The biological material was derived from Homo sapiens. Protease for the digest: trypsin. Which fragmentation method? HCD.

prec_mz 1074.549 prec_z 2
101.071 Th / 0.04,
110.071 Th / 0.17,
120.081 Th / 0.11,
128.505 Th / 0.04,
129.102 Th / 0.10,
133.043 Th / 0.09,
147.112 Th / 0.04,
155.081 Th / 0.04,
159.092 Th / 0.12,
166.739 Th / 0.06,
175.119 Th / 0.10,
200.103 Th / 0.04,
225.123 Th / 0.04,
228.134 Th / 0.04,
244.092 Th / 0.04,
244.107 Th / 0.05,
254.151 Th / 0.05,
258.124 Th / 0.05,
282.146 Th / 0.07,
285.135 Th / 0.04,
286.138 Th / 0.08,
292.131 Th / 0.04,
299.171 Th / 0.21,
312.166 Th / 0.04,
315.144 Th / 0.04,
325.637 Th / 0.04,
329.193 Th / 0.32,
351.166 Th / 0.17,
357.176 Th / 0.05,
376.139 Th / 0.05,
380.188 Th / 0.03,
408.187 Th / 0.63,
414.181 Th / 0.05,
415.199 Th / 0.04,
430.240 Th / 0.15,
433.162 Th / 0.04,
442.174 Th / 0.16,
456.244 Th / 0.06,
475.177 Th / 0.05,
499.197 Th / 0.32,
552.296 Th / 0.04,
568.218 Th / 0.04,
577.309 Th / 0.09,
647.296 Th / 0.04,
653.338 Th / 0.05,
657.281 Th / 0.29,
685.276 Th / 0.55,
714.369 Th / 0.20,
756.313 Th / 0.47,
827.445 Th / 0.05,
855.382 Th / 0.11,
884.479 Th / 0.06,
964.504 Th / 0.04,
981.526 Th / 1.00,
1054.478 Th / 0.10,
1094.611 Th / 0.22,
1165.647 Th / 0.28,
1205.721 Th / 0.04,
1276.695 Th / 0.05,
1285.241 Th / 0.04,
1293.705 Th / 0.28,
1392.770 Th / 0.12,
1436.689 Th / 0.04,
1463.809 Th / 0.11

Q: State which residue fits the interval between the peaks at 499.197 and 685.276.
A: A difference of 186.079 is observed; it matches tryptophan (W), residue mass 186.079.

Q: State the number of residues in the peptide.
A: The peptide has 20 residues.

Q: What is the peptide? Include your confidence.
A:
1. [-17.0265]-QLGC[+57.0215]GWAVQALPGLHFTPGR, 99%

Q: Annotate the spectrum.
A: {"y1": 175.119, "y3": 329.193, "y4": 430.240, "y5": 577.309, "y6": 714.369, "y7": 827.445, "y8": 884.479, "y9": 981.526, "y10": 1094.611, "y11": 1165.647, "y12": 1293.705, "y13": 1392.770, "y14": 1463.809, "b2": 225.123, "b3": 282.146, "b4": 442.174, "b5": 499.197, "b6": 685.276, "b7": 756.313, "b8": 855.382, "b10": 1054.478, "y3-NH3": 312.166, "y9-NH3": 964.504, "a3": 254.151, "a4": 414.181, "a6": 657.281, "internal-PG": 155.081, "internal-QA": 200.103, "internal-VQ": 228.134, "internal-GW": 244.107, "internal-WA": 258.124, "internal-HF": 285.135, "internal-AVQ": 299.171, "internal-GWA": 315.144, "internal-C[+57.0215]GWA": 475.177, "internal-PGLHF": 552.296, "internal-PGLHFT": 653.338, "immonium Q": 101.071, "immonium H": 110.071, "immonium F": 120.081, "immonium C(cam)": 133.043, "immonium W": 159.092}

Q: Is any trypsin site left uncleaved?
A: No.

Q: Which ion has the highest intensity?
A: The annotation at m/z 981.526 is y9, which stands for the last 9 residues (PGLHFTPGR), charge 1+.

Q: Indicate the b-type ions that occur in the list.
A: b2, b3, b4, b5, b6, b7, b8 and b10.